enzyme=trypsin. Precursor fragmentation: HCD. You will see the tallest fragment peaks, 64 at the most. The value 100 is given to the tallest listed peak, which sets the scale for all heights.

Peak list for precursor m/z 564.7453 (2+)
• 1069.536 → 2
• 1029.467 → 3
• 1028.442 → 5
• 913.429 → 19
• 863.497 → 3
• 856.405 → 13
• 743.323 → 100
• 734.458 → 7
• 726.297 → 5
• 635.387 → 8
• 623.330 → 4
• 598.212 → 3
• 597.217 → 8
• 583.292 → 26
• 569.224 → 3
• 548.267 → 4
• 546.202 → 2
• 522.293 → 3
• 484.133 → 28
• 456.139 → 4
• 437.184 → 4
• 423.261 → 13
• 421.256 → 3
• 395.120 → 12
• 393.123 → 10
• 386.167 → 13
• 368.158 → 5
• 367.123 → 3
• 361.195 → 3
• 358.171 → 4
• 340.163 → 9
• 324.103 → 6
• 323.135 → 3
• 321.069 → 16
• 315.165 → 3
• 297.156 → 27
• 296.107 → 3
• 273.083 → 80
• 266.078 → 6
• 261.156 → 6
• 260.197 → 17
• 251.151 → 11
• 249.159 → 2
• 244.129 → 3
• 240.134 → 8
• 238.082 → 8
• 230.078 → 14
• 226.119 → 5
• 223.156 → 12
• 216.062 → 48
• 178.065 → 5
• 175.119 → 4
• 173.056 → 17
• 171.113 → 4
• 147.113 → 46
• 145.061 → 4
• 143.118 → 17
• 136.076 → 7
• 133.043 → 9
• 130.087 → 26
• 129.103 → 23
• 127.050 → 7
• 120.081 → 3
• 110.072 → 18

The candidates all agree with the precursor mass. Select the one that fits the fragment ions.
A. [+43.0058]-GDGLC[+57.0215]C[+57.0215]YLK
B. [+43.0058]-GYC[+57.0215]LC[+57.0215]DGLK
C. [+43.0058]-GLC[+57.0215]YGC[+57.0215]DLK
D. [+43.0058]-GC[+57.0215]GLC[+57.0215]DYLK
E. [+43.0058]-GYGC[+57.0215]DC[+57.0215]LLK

Result: A, [+43.0058]-GDGLC[+57.0215]C[+57.0215]YLK.

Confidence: 99%
Ions assigned: 743.323 y5, 273.083 b3, 216.062 b2, 147.113 y1, 484.133 int. C[+57.0215]C[+57.0215]Y, 130.087 y1-NH3, 583.292 y4, 129.103 y1-H2O, 913.429 y7, 260.197 y2, 143.118 int. GL-CO, 173.056 int. DG, 321.069 int. C[+57.0215]C[+57.0215], 386.167 b4, 423.261 y3, 856.405 y6, 133.043 C(cam) immonium, 597.217 int. LC[+57.0215]C[+57.0215]Y, 136.076 Y immonium, 324.103 int. C[+57.0215]Y, 368.158 b4-H2O, 726.297 y5-NH3, 171.113 int. GL, 358.171 a4, 437.184 int. C[+57.0215]YL, 145.061 int. DG-CO, 296.107 int. C[+57.0215]Y-CO, 546.202 b5